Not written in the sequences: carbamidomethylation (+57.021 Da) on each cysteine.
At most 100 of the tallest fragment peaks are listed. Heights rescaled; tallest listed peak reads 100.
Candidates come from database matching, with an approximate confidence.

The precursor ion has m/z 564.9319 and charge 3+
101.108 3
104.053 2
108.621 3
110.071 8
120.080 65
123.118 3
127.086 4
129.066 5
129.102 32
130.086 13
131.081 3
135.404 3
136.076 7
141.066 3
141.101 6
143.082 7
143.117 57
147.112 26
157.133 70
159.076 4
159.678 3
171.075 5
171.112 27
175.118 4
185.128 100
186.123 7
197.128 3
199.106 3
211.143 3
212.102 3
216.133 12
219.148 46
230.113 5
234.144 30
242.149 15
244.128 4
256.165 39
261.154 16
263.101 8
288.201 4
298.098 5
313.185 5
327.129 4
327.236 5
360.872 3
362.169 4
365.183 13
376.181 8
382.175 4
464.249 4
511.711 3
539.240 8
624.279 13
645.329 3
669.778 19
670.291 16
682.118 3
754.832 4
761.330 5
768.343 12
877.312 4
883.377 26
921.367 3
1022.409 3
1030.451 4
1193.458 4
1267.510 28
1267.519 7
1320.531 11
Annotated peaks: 147.112 y1, 234.144 y2, 365.183 y3, 464.249 y4, 624.279 y5, 761.330 y6, 921.367 y7, 1022.409 y8, 511.711 y8(2+), 1267.519 y11, 669.778 y12(2+), 754.832 y14(2+), 185.128 b2, 256.165 b3, 129.102 y1-H2O, 130.086 y1-NH3, 216.133 y2-H2O, 1193.458 y10-NH3, 1320.531 y12-H2O, 157.133 a2, 129.066 int. AG, 131.081 int. GT-CO, 141.066 int. GT-H2O, 143.082 int. AA, 143.117 int. AV-CO, 159.076 int. GT, 171.112 int. AV, 212.102 int. AGT-H2O, 230.113 int. AGT, 242.149 int. AAV, 313.185 int. AAVA, 101.108 imm(K), 104.053 imm(M), 110.071 imm(H)
Peptide call: LAAVAGTSTCHCVMSK
Reliability: confident
Modifications: only the fixed ones
Formula: C68H117N21O23S3
Matched intensity: 63%
Observed mass: 1691.774 Da

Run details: Peptides were produced with trypsin as the protease. The mass spectrometer used for acquisition was Q Exactive. Charge deconvolution was applied to those fragments whose charge was readable.